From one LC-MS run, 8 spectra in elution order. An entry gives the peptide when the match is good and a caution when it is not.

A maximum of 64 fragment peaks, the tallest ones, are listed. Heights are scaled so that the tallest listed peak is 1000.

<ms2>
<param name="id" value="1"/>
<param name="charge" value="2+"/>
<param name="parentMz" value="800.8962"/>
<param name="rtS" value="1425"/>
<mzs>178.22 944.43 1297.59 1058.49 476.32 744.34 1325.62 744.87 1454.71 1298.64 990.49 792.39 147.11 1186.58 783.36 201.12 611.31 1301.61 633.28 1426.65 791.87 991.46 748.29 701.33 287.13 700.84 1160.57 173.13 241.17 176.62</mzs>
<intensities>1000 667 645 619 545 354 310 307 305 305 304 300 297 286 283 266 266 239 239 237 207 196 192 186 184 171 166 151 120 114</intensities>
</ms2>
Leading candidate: ISVDKNPVDTSFEK and a sodium ion in place of a proton (+21.982 Da), position not fixed by the fragments 0.90
Fragment annotation:
y1: 147.11
y5: 611.31
y8: 944.43
y9: 1058.49
y10: 1186.58
y11: 1301.61
y12 2+: 700.84
y13 2+: 744.34
b2: 201.12
b9: 990.49
b12: 1325.62
b11-H2O: 1160.57
a2: 173.13
precursor-NH3 2+: 792.39

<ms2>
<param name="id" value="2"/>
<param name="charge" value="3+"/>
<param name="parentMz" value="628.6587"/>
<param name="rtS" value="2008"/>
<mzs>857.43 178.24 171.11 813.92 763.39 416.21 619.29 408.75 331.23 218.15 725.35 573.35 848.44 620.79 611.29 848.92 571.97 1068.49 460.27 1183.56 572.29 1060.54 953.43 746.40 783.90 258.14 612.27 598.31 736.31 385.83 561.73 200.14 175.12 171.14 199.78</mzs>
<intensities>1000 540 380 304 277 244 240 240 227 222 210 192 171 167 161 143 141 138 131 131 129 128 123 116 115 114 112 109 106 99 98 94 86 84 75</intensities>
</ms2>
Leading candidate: unidentified

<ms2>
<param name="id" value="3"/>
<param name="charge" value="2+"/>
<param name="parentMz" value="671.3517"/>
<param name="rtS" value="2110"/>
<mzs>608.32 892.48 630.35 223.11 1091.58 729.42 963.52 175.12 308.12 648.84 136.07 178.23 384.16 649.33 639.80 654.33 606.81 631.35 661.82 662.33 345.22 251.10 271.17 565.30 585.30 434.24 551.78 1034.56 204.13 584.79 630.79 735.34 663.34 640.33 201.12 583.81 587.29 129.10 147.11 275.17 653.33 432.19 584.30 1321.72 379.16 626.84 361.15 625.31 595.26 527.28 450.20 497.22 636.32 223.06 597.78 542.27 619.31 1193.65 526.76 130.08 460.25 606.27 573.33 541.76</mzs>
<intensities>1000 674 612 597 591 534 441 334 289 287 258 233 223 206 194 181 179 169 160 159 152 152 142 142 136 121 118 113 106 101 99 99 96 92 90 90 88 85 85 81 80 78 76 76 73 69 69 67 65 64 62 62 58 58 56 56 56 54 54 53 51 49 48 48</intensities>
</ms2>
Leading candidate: SYGAAYVGLDVAR 0.90
Modifications: none
Chemical formula: C60H92N16O19
Calculated monoisotopic mass: 1340.6725 Da
Cleavages seen: 10 of 12
Order not shown by the fragments: S1-Y2, V11-A12
Fragment annotation:
y1: 175.12
y3: 345.22
y4: 460.25
y5: 573.33
y6: 630.35
y7: 729.42
y8: 892.48
y9: 963.52
y10: 1034.56
y11: 1091.58
b2: 251.10
b3: 308.12
b4: 379.16
b5: 450.20
y12-NH3 2+: 619.31
b4-H2O: 361.15
b5-H2O: 432.19
b6-H2O: 595.26
a2: 223.11
precursor-H2O 2+: 662.33
Y immonium: 136.07

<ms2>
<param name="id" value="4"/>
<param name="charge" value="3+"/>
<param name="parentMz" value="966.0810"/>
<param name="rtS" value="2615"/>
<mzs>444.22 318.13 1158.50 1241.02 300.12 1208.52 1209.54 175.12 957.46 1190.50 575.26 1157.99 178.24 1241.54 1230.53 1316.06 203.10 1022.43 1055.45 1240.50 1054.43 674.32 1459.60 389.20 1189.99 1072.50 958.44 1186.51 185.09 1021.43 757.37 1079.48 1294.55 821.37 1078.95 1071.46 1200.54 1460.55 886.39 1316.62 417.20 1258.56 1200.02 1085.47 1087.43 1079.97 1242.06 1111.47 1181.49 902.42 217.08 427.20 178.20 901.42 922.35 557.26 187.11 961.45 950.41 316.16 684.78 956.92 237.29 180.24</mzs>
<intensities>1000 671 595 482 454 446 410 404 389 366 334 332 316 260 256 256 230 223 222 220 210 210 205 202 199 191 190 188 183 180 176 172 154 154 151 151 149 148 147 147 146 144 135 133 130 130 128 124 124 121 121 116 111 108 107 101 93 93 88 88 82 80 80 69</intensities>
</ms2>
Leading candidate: TTDVTGTINQFTADDGTDAEM[+15.9949]VMPGDR and a sodium ion in place of a proton (+21.982 Da), position not fixed by the fragments 0.90
Fragment annotation:
y1: 175.12
y4: 444.22
y6: 674.32
y7: 821.37
y8: 950.41
y9: 1021.43
y12: 1294.55
y19 2+: 1054.43
y22 2+: 1189.99
y23 2+: 1240.50
b2: 203.10
b3: 318.13
b4: 417.20
b6: 575.26
y4-NH3: 427.20
y7-CH4SO: 757.37
y9-CH4SO: 957.46
y22-NH3 2+: 1181.49
b2-H2O: 185.09
b3-H2O: 300.12
b6-H2O: 557.26
a4: 389.20
y9 iso1: 1022.43
y22 2+ iso1: 1190.50

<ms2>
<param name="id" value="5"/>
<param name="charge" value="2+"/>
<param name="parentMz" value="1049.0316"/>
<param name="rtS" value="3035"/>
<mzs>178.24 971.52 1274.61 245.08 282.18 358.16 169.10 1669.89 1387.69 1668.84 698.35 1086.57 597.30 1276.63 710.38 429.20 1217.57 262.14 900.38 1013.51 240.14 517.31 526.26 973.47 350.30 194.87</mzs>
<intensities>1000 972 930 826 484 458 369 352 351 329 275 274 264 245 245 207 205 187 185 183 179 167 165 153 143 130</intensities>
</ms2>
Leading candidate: unassigned

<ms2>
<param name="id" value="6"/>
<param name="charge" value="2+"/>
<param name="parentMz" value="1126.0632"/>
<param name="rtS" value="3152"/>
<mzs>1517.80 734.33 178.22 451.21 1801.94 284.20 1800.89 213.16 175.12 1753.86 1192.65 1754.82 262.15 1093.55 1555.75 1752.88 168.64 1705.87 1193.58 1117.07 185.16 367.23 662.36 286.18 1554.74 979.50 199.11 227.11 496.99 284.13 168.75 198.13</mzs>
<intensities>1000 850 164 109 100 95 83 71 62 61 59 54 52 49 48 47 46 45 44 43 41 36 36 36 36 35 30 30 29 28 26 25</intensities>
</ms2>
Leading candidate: MYRPADPVEVAAAYAVGVESR 0.90
Modifications: none
Chemical formula: C99H155N27O31S
Calculated monoisotopic mass: 2250.1103 Da
Cleavages seen: 6 of 20
Order not shown by the fragments: M1-R3, P4-D6, P7-E9, A11-E19
Fragment annotation:
y1: 175.12
y2: 262.15
y11: 1093.55
y12: 1192.65
y15: 1517.80
y18: 1800.89
b3: 451.21
b6: 734.33
precursor-H2O 2+: 1117.07

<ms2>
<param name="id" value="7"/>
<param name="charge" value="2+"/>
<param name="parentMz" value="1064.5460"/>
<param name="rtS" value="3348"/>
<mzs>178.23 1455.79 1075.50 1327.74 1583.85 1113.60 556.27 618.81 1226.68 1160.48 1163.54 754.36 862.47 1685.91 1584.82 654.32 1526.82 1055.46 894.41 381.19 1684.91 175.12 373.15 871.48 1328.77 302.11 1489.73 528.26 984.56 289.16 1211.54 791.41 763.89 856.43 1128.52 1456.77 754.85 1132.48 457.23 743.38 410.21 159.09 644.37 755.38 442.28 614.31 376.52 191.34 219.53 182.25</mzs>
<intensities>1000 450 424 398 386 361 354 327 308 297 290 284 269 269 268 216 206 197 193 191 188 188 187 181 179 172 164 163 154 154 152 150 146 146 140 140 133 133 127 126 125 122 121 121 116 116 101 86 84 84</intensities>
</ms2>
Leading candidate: WDAATGAQTLELQVMAGPVR[+14.0157] 0.30
Fragment annotation:
y4: 442.28
y6: 644.37
y8: 871.48
y9: 984.56
y10: 1113.60
y11: 1226.68
y12: 1327.74
y13: 1455.79
y14: 1526.82
y15: 1583.85
y16: 1684.91
b2: 302.11
b3: 373.15
W immonium: 159.09
y16 iso1: 1685.91

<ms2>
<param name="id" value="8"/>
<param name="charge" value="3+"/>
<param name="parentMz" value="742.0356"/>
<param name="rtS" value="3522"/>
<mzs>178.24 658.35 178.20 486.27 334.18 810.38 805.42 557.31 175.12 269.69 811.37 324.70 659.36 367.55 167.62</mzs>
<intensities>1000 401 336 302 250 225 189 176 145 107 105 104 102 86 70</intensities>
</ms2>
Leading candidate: YGIIPNGPDLTDYFTAPVDR 0.90
Modifications: none
Chemical formula: C102H150N24O32
Calculated monoisotopic mass: 2223.0848 Da
Cleavages seen: 6 of 19
Order not shown by the fragments: Y1-I3, I4-N6, G7-Y13, F14-T15, P17-D19
Fragment annotation:
y1: 175.12
y4: 486.27
y5: 557.31
y7: 805.42
b3: 334.18
b6: 658.35

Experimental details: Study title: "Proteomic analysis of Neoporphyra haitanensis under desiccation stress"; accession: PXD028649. Species: Pyropia haitanensis. Experimental condition: material: thalli; treatment: desiccation to 5% relative water content. The proteins had been digested by trypsin. How were the spectra acquired? On Orbitrap Fusion Lumos, using HCD.